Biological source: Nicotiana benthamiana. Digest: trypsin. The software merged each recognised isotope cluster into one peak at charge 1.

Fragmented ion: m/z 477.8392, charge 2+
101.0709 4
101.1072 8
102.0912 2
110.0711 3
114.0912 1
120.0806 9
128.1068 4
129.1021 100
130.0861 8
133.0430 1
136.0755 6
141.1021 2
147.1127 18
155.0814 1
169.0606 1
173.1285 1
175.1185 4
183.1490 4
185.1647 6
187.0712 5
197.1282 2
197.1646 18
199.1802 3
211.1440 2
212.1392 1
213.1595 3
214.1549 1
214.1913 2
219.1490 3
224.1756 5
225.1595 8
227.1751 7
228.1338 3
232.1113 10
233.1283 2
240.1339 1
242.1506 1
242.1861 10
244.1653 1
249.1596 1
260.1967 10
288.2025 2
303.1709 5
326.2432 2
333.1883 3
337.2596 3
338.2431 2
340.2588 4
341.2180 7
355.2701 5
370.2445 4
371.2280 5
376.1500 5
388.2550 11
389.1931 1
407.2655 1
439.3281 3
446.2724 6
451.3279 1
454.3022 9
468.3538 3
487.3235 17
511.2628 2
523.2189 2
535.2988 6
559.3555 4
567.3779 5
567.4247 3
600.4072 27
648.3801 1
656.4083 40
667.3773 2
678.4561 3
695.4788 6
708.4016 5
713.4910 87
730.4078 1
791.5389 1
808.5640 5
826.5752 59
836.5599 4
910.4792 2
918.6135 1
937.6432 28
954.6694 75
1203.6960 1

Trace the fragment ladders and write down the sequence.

Given a precursor m/z of 477.8392 and a charge of 2+, the neutral mass equals 953.664 Da.

y series, read from the C-terminus, beginning at water plus a proton (19.018):
y1 147.1127: +128.0949 = K
y2 260.1967: +113.0840 = L/I
y3 388.2550: +128.0583 = Q
y4 487.3235: +99.0685 = V
y5 600.4072: +113.0837 = L/I
y6 713.4910: +113.0838 = L/I
y7 826.5752: +113.0842 = L/I
Subtracting the last y ion from MH+: 128.10 = K

With a proton (1.007) as the starting point, the b ladder from the N-terminus reads:
b2 242.1861: +241.1788 = perhaps K + L/I (order unknown)
b3 355.2701: +113.0840 = L/I
b4 468.3538: +113.0837 = L/I
b5 567.4247: +99.0709 = V
b6 695.4788: +128.0541 = Q
b7 808.5640: +113.0852 = L/I
What is left from the last b ion to MH+ less water: 128.10 = K

KLLLVQLK matches; calculated mass 953.664 Da. The steps do not tell L from I, so the letters chosen there are not shown by the ladders.

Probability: 99%
Peak assignments:
101.07	imm(Q)
101.11	a1
129.10	y1-H2O
130.09	y1-NH3
147.11	y1
185.16	internal LV-CO
199.18	internal LL-CO
213.16	internal LV
214.15	internal QL-CO
214.19	a2
224.18	b2-H2O
225.16	b2-NH3
227.18	internal LL
228.13	internal VQ
242.15	internal QL
242.19	b2
244.17	y4^2
260.20	y2
326.24	internal LLV
337.26	b3-H2O
338.24	b3-NH3
340.26	internal LLL
341.22	internal LVQ
355.27	b3
370.24	y3-H2O
371.23	y3-NH3
388.26	y3
439.33	internal LLLV
451.33	b4-NH3
454.30	internal LLVQ
468.35	b4
487.32	y4
567.42	b5
600.41	y5
678.46	b6-NH3
695.48	b6
713.49	y6
791.54	b7-NH3
808.56	b7
826.58	y7
954.67	parent